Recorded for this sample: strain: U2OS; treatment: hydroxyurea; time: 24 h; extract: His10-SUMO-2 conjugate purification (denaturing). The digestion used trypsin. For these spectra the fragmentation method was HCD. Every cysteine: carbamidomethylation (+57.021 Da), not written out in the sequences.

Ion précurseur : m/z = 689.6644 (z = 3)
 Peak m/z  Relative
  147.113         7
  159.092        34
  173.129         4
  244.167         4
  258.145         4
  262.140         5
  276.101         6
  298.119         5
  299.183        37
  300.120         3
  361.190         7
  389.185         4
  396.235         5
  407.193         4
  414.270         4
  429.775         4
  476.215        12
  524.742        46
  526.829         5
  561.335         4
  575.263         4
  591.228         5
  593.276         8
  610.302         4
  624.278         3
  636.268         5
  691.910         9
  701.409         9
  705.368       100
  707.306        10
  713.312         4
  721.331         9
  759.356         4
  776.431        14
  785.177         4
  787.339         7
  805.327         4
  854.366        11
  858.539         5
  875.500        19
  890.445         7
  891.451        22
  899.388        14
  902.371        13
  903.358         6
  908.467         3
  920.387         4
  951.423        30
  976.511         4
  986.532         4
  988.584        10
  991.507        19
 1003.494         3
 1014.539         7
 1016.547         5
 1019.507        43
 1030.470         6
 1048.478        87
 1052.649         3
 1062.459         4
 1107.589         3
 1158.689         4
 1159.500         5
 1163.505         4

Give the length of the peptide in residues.
Peptide length = 17 residues.

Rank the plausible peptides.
{"[Carbamyl]-VRPPPDWQPPFACDVDK": "99%"}

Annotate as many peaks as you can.
| m/z | ion |
|---|---|
| 147.113 | y1 |
| 262.140 | y2 |
| 636.268 | y5 |
| 707.306 | y6 |
| 854.366 | y7 |
| 951.423 | y8 |
| 476.215 | y8(2+) |
| 1048.478 | y9 |
| 524.742 | y9(2+) |
| 299.183 | b2 |
| 396.235 | b3 |
| 705.368 | b6 |
| 891.451 | b7 |
| 1019.507 | b8 |
| 1030.470 | y9-H2O |
| 1159.500 | y10-NH3 |
| 991.507 | a8 |
| 407.193 | internal PPPD |
| 591.228 | internal PFACD |
| 593.276 | internal PPPDW |
| 624.278 | internal PPDWQ |
| 721.331 | internal PPPDWQ |
| 159.092 | W immonium |
Likely also present: MSGLIVGSAFGPIK, charge 2, m/z 688.89; its peaks: b3 276.101, b4 389.185, y4 414.270, y5 561.335, y8 776.431, y9 875.500, y10 988.584, y12 1158.689